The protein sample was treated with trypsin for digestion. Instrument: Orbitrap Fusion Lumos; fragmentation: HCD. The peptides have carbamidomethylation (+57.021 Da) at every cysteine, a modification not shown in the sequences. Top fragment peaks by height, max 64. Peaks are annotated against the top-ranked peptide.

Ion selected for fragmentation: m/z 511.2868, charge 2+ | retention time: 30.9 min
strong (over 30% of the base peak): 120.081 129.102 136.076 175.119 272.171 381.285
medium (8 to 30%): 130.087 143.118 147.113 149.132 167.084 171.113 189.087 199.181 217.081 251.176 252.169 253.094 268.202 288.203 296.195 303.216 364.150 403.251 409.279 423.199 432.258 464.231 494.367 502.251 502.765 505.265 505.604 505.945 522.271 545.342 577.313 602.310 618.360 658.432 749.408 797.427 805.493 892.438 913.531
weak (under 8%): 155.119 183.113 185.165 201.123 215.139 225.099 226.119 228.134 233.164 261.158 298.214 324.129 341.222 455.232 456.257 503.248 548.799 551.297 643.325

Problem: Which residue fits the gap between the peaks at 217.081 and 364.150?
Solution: They sit 147.069 apart, and that matches phenylalanine (F) (residue mass 147.068).

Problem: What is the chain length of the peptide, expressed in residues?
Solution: Peptide length = 8 residues.

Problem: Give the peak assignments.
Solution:
y1 +K 147.113
y2 +R 303.216
y4 +EL 545.342
y5 +I 658.432
y6 +F 805.493
y6 2+ 403.251
b2 +SE 217.081
b3 +F 364.150
y1-H2O 129.102
y1-NH3 130.087
a2 189.087
F immonium 120.081

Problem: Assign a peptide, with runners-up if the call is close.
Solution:
1. SEFIELRK (confidence 0.98)

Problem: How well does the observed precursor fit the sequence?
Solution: Error in ppm: -1.3 (calculated m/z 511.2875).

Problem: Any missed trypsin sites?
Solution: Yes: after R7 (1 in all).

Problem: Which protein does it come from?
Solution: SET domain-containing protein 4 (SETD4, Q9NVD3), residues 31 to 38.